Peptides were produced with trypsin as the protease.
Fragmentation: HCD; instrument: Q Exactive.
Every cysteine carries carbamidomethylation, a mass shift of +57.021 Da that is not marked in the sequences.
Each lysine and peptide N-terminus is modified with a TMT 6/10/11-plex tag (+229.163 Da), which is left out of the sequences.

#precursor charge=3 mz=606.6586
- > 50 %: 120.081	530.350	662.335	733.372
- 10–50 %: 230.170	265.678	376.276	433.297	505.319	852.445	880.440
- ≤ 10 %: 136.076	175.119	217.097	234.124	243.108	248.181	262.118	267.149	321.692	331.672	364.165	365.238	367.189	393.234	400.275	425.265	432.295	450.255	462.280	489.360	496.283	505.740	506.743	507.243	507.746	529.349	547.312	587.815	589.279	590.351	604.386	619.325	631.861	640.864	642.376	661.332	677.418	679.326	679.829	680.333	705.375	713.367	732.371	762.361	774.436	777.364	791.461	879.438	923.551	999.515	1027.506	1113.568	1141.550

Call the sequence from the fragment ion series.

The uncharged mass of the precursor at m/z 606.6586 (3+) is 1816.954 Da.

y ions: C-terminus first, starting mass water plus a proton (19.018):
y1 376.276: +357.258 = K(+229.16)
y2 433.297: +57.021 = G
y3 530.350: +97.053 = P
y4 677.418: +147.068 = F
y5 791.461: +114.043 = N
From the last y ion up to MH+: 1026.50 = an unassigned stretch

In the b series, reading runs from the N-terminus and begins at a proton (1.007):
b1 393.234: +392.227 = Y with the terminal +229.16
b2 450.255: +57.021 = G
b3 547.312: +97.057 = P
b4 662.335: +115.023 = D
b5 733.372: +71.037 = A
b6 880.440: +147.068 = F
b7 1027.506: +147.066 = F
b8 1141.550: +114.044 = N

Peptide matched to the spectrum: YGPDAFFNFPGK, computed mass 1816.955 Da.

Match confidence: very high, 99%
Ions assigned:
120.08,imm F
136.08,imm Y
230.17,intact tag
234.12,int FN-CO
262.12,int FN
265.68,y3^2+
365.24,a1
376.28,y1
393.23,b1
433.30,y2
450.26,b2
530.35,y3
547.31,b3
662.34,b4
677.42,y4
705.38,a5
713.37,y11^2+
733.37,b5
774.44,y5-NH3
791.46,y5
852.45,a6
880.44,b6
999.52,a7
1027.51,b7
1141.55,b8